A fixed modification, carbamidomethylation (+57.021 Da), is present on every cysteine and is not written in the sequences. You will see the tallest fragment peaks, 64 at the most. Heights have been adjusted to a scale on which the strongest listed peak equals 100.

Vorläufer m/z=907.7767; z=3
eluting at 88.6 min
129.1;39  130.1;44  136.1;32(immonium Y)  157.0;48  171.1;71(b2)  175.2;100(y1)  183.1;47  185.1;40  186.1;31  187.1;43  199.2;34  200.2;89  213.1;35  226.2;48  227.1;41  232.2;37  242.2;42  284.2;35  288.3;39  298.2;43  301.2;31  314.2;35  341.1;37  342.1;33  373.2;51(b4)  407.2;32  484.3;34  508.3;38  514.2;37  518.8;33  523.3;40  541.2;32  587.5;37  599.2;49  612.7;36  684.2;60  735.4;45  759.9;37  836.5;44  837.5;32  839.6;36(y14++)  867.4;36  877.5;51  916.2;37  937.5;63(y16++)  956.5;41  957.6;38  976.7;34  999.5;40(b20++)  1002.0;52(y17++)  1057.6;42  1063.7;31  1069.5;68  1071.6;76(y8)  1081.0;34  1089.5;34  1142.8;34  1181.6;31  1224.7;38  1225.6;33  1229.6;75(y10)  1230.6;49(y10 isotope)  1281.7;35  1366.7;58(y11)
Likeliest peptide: LGSDSSGDEPVVLVHGTPYSSYLWR
Conf.: 90%
Runners-up: n/a
Mods: none
Formula: C122H181N31O40
Theoretical neutral mass: 2720.3082 Da
Precursor mass error: +0.0 ppm
Explained intensity: 25%
Bonds covered: 10 of 24
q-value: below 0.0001

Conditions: This one is from Mycolicibacterium smegmatis. Sample details: material: whole cells; medium: Middlebrook 7H9; time: mid-exponential phase (OD600 0.8); genotype: wild type. Proteolysis was carried out with trypsin. Instrument: Orbitrap Fusion. Fragments were measured at unit resolution, so match them within 0.5 m/z.